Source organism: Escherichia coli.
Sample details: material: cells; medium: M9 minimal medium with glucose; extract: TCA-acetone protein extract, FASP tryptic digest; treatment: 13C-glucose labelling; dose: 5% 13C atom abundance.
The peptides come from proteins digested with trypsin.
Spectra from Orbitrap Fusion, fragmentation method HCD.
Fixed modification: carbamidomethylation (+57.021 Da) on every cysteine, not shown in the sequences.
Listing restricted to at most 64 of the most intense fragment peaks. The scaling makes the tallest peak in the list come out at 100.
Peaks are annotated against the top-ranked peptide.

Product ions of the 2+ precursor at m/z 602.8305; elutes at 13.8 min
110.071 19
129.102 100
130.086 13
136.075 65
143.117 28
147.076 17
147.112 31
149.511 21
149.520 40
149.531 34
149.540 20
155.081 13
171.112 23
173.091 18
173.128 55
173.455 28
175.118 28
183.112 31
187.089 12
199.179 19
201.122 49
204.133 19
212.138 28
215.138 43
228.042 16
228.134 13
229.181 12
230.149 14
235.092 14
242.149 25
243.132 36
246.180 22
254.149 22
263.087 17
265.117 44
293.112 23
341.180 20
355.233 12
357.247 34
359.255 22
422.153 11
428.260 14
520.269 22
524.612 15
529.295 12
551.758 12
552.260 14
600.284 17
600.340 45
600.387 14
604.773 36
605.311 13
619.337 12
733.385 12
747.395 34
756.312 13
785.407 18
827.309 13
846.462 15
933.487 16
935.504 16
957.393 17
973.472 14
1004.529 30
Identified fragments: {"147.112": "y1+", "204.133": "y2+", "520.269": "y5+", "619.337": "y6+", "747.395": "y7+", "846.462": "y8+", "933.487": "y9+", "1004.529": "y10+", "201.122": "b2+", "129.102": "y1-H2O+", "130.086": "y1-NH3+", "183.112": "b2-H2O+", "254.149": "b3-H2O+", "341.180": "b4-H2O+", "173.128": "a2+"}
Suggested sequence: VTASVQVTNTGK
Confidence: very strong, 99%
Modifications: none | Calculated mass: 1203.6459 Da | Precursor error: +0.4 ppm | Share of listed intensity explained: 31% | Bonds covered: 8 of 11 | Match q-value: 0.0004 | Protein: Periplasmic beta-glucosidase (bglX, P33363) | Position in protein: 669-680 | Measured neutral mass: 1203.646 Da | Residues whose order the peaks leave open: V1-T2, T8-T10